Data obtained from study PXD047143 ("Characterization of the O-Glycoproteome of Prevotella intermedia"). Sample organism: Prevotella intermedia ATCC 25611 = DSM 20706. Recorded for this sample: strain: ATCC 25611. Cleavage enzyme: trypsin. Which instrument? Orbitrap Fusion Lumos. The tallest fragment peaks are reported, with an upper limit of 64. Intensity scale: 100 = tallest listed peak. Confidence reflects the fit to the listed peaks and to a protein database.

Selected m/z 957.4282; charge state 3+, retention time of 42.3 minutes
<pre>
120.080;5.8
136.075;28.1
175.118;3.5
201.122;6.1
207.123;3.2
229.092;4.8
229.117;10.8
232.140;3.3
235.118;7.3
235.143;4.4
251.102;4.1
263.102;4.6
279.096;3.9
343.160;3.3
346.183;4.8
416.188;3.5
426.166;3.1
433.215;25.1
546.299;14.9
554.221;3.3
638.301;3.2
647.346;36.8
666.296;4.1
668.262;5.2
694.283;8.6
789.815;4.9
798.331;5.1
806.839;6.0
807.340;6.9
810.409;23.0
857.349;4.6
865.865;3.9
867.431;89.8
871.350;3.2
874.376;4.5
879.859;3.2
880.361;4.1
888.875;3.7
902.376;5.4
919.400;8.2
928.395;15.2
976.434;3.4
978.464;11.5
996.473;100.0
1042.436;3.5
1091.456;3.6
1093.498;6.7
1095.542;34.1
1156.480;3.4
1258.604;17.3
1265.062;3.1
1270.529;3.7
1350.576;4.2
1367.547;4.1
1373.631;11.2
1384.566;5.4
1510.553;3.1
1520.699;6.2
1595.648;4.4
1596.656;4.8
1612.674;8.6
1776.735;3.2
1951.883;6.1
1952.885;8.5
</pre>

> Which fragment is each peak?
996.473 y9
867.431 y8
647.346 y6
1095.542 y10
136.075 imm Y
433.215 y4
810.409 y7
1258.604 y11
546.299 y5
978.464 y9-H2O
1373.631 y12
229.117 b2
1612.674 b14
694.283 internal-PNGYFD
1952.885 y17+i
919.400 b8
235.118 internal-PH
807.340 b14^2+i
1093.498 y19^2
1520.699 y13
1951.883 y17
201.122 a2
806.839 b14^2
120.080 imm F
902.376 b8-NH3
668.262 b6-NH3
798.331 b14-NH3^2
346.183 y3
1596.656 b14-NH3+i
229.092 internal-NN
263.102 internal-FD
1595.648 b14-NH3
1350.576 b12
251.102 internal-DY-CO
666.296 internal-PHPNGY
880.361 b15-NH3^2+i
279.096 internal-DY
416.188 y4-NH3
175.118 y1
976.434 y17^2
554.221 b5-NH3
232.140 y2
343.160 b3
879.859 b15-NH3^2
207.123 internal-PH-CO
426.166 internal-YFD

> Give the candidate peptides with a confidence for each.
LDNNNNPHPNGYFDYVEGYTISNGR (prob. 0.99)

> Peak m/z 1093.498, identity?
Identity of m/z 1093.498: y19^2 - the last 19 residues (PHPNGYFDYVEGYTISNGR), charge 2+.

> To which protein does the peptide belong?
Cell surface protein SprA (sprA, A0A2D3L602), residues 587 to 611 (not unique: other genes encoding it, 2).

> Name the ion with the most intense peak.
m/z 996.473: y9, the last 9 residues (EGYTISNGR), charge 1+.